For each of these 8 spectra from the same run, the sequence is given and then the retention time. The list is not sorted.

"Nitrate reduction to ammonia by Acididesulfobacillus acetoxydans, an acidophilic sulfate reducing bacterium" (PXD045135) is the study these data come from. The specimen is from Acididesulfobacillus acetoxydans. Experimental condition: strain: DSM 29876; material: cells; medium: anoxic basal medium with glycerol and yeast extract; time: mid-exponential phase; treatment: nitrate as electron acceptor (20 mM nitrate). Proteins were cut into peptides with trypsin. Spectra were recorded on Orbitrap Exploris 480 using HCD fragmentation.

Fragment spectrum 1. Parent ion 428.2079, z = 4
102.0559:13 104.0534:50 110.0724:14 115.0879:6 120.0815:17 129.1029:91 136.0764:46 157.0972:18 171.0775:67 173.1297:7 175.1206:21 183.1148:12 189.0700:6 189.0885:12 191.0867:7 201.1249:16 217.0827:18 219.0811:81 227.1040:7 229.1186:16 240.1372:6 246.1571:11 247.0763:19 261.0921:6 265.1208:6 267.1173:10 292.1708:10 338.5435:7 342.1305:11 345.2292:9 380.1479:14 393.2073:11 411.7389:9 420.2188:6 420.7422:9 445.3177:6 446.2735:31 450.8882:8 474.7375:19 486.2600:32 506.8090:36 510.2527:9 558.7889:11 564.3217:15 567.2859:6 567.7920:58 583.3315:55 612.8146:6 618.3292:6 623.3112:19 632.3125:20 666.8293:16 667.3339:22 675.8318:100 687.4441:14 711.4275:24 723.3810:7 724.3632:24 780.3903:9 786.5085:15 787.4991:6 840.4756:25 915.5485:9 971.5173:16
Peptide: IDMSEYMEKHTVAR
Match probability: 99%
Next best: none
Annotated peaks:
Imm-E: 102.0559
Imm-M: 104.0534
Imm-H: 110.0724
Imm-Y: 136.0764
y1: 175.1206
int. SE-CO: 189.0885
int. MS-CO: 191.0867
a2: 201.1249
int. SE: 217.0827
int. MS: 219.0811
b2: 229.1186
y2: 246.1571
int. DM: 247.0763
int. ME: 261.0921
y5++: 292.1708
y3: 345.2292
int. SEY: 380.1479
y7-H2O++: 411.7389
y7++: 420.7422
y4: 446.2735
y11+++: 450.8882
y8++: 486.2600
y9-H2O++: 558.7889
y9++: 567.7920
y5: 583.3315
y10-H2O++: 623.3112
y10++: 632.3125
y11-H2O++: 666.8293
y11-H2O++ isotope: 667.3339
y11++: 675.8318
y6: 711.4275
y7: 840.4756
y8: 971.5173
Recorded at 19.1 min

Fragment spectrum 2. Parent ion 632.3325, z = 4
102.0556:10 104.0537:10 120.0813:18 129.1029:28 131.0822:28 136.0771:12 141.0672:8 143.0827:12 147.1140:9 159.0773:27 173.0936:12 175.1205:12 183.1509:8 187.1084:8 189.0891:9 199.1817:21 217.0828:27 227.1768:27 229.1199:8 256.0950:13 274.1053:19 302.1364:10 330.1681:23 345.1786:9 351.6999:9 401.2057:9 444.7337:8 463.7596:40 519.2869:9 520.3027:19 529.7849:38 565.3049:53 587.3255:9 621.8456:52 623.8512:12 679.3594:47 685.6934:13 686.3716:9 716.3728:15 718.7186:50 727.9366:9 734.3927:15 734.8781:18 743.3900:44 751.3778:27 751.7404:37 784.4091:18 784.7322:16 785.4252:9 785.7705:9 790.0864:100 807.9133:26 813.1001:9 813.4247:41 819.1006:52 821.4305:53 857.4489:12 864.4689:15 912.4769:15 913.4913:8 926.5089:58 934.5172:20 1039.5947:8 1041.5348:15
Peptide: ASDVVRGQVEQDLAGLGEEELRR
Match probability: 99%
Next best: none
Annotated peaks:
Imm-E: 102.0556
a2: 131.0822
b2-H2O: 141.0672
b2: 159.0773
y1: 175.1205
int. VE: 229.1199
b3-H2O: 256.0950
b3: 274.1053
int. SDV: 302.1364
y5++: 351.6999
int. SDVV: 401.2057
y7++: 444.7337
y9++: 529.7849
y10++: 565.3049
y11++: 621.8456
y12++: 679.3594
y18+++: 685.6934
y19+++: 718.7186
y13-H2O++: 734.3927
b14++: 734.8781
y13++: 743.3900
y20+++: 751.7404
b22+++: 784.7322
a8: 785.4252
y21+++: 790.0864
y14++: 807.9133
b8: 813.4247
y22+++: 819.1006
y15++: 857.4489
b10: 1041.5348
Recorded at 29.1 min

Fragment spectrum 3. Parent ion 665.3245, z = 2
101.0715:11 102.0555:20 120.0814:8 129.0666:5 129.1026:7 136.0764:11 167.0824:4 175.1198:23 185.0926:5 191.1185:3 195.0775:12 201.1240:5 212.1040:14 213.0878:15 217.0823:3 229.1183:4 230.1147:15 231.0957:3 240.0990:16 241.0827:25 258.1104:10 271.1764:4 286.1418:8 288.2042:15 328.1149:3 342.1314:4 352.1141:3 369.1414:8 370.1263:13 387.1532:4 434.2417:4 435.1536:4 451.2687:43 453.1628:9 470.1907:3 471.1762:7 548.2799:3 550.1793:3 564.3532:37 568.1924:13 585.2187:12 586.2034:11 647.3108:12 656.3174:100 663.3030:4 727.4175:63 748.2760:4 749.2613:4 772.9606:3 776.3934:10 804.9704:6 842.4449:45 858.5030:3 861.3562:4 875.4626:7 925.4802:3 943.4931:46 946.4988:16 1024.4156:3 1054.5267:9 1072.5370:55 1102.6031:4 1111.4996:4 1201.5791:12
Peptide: QEETDYLYLR
Match probability: 99%
Next best: none
Annotated peaks:
a1: 101.0715
Imm-E: 102.0555
Imm-Y: 136.0764
y1: 175.1198
int. TD: 217.0823
a2: 230.1147
b2-H2O: 240.0990
b2-NH3: 241.0827
b2: 258.1104
y2-NH3: 271.1764
y2: 288.2042
b3-H2O: 369.1414
b3-NH3: 370.1263
b3: 387.1532
y3-NH3: 434.2417
y3: 451.2687
b4-H2O: 470.1907
b4-NH3: 471.1762
y4: 564.3532
b5-H2O: 585.2187
b5-NH3: 586.2034
precursor-H2O++: 656.3174
y5: 727.4175
b6-H2O: 748.2760
b6-NH3: 749.2613
y6: 842.4449
y7-H2O: 925.4802
y7: 943.4931
y8-H2O: 1054.5267
y8: 1072.5370
y9: 1201.5791
Looks chimeric with: DLGVAVLDNSTAR [z=2] - b2 229.1183, b3 286.1418, y5 548.2799, y7 776.3934, y8 875.4626, y9 946.4988
Recorded at 25.4 min

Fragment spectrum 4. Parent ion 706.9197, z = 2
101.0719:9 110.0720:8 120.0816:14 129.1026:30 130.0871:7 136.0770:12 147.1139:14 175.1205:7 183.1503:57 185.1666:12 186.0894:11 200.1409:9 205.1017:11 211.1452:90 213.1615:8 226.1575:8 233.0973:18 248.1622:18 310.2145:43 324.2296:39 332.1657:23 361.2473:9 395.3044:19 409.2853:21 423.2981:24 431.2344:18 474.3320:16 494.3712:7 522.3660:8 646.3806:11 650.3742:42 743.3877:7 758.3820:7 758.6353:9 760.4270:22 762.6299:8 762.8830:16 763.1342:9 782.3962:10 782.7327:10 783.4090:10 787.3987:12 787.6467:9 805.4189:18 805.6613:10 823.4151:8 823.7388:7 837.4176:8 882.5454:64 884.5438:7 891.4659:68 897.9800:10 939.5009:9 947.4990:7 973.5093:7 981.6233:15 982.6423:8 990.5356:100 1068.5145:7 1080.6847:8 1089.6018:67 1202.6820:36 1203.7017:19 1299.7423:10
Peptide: LPLVVMNGDLLTK
Match probability: 99%
Next best: none
Annotated peaks:
y1-H2O: 129.1026
y1-NH3: 130.0871
y1: 147.1139
a2: 183.1503
int. LV-CO: 185.1666
b2: 211.1452
int. LV: 213.1615
y2: 248.1622
int. PLV: 310.2145
b3: 324.2296
y3: 361.2473
a4: 395.3044
int. PLVV: 409.2853
b4: 423.2981
y4: 474.3320
a5: 494.3712
b5: 522.3660
y6: 646.3806
y12++: 650.3742
y7: 760.4270
y8: 891.4659
b9: 939.5009
y9-NH3: 973.5093
y9: 990.5356
y10: 1089.6018
y11: 1202.6820
y12: 1299.7423
Recorded at 33.5 min

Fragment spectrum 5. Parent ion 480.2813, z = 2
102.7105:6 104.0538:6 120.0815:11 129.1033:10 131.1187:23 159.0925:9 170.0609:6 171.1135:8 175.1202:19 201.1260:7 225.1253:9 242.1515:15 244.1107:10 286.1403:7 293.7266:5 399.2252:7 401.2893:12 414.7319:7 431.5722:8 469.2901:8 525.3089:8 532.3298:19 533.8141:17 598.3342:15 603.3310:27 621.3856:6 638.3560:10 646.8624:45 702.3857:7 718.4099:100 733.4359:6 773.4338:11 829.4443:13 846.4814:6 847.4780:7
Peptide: LQWMLLR
Match probability: 99%
Next best: none
Annotated peaks:
Imm-M: 104.0538
Imm-W: 159.0925
y1: 175.1202
b2-NH3: 225.1253
b2: 242.1515
y3: 401.2893
y4: 532.3298
y5: 718.4099
y6-NH3: 829.4443
Recorded at 34.0 min

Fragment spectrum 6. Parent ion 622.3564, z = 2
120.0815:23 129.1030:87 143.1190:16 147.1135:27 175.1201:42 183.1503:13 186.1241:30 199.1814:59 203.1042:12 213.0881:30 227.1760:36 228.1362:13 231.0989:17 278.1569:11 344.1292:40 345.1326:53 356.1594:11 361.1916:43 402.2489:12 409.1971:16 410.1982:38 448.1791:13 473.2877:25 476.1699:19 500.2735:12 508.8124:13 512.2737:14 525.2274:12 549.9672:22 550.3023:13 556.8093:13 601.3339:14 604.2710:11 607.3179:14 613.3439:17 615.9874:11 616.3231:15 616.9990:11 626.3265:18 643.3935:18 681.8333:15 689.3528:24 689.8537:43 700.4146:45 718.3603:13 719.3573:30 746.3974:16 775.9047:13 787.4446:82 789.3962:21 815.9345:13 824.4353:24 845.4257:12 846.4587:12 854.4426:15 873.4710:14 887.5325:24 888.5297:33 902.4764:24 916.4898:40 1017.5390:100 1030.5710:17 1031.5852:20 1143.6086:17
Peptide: LLTESGGLAGLGR
Match probability: 99%
Next best: none
Annotated peaks:
y1: 175.1201
a2: 199.1814
b2: 227.1760
int. GGL: 228.1362
y4: 402.2489
y5: 473.2877
y12-H2O++: 556.8093
y7: 643.3935
y8: 700.4146
y9: 787.4446
y10: 916.4898
y11: 1017.5390
Recorded at 24.6 min

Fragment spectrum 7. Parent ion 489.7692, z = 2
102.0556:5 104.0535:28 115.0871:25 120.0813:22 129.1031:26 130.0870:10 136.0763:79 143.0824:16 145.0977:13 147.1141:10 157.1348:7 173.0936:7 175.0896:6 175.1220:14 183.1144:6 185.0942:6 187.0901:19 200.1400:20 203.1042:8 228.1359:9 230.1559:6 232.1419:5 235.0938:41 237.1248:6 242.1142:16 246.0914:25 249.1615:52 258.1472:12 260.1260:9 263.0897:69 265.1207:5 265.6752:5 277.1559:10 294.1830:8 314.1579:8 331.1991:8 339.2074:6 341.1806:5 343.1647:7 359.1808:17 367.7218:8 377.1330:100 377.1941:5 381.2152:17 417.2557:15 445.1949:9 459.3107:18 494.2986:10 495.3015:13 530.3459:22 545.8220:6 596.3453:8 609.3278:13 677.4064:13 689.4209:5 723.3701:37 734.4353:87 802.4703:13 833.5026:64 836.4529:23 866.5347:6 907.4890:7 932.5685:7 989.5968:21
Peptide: AALNDISFK
Match probability: 99%
Next best: none
Annotated peaks:
a2: 115.0871
Imm-F: 120.0813
y1-H2O: 129.1031
y1-NH3: 130.0870
b2: 143.0824
y1: 147.1141
y2-NH3: 277.1559
y2: 294.1830
y3: 381.2152
y4: 494.2986
y5: 609.3278
y6: 723.3701
y7: 836.4529
y8: 907.4890
Recorded at 22.2 min

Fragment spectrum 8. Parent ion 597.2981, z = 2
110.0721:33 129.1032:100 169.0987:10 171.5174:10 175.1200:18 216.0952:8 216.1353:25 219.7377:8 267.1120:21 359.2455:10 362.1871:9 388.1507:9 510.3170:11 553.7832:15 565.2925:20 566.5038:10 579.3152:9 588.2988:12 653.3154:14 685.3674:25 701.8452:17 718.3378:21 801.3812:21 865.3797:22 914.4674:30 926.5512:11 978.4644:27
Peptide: SKLM[Oxidation]DEDALR
Match probability: 99%
Next best: none
Annotated peaks:
y1: 175.1200
b2: 216.1353
y3: 359.2455
y9++: 553.7832
precursor-H2O++: 588.2988
y6: 718.3378
y7-CH4SO: 801.3812
y7: 865.3797
y8-CH4SO: 914.4674
y8: 978.4644
Recorded at 9.4 min